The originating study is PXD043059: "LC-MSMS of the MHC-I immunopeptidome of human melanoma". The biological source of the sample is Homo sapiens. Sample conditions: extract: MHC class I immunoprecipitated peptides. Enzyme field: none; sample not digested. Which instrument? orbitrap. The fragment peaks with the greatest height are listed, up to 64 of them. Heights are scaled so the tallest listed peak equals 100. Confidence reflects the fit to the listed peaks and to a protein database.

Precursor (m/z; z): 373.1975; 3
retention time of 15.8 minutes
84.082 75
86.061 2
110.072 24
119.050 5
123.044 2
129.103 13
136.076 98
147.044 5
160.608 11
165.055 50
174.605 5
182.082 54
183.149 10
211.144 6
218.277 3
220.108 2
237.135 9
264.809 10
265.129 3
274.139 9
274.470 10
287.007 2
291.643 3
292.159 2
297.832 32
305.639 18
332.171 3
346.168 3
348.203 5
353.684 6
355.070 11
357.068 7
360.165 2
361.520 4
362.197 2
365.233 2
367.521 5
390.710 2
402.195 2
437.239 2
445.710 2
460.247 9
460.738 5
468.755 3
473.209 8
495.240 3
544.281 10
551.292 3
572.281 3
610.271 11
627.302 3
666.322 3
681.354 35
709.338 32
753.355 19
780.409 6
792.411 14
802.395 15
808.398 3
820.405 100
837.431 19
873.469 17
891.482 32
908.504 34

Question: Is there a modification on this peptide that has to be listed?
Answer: No, nothing to report.

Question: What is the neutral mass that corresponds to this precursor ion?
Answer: 1116.571 Da = 3 × (m/z − 1.00728).

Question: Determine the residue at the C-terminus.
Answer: Y, that is, tyrosine.

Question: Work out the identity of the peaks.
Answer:
- 182.082: y1
- 551.292: y4
- 666.322: y5
- 753.355: y6
- 445.710: y7 2+
- 495.240: y8 2+
- 365.233: b3
- 362.197: b6 2+
- 837.431: b7
- 468.755: b8 2+
- 211.144: b2-NH3
- 348.203: b3-NH3
- 174.605: b3-NH3 2+
- 353.684: b6-NH3 2+
- 820.405: b7-NH3
- 460.247: b8-NH3 2+
- 367.521: precursor-NH3 3+
- 237.135: internal-VH
- 473.209: internal-SDRN
- 84.082: immonium K-NH3
- 110.072: immonium H
- 136.076: immonium Y

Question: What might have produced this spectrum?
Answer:
* KVHSDRNVY (confidence 99%)

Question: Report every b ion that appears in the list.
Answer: b3, b6, b7 and b8.

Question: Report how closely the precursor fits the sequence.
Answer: Expected m/z 373.1965; deviation +2.7 ppm.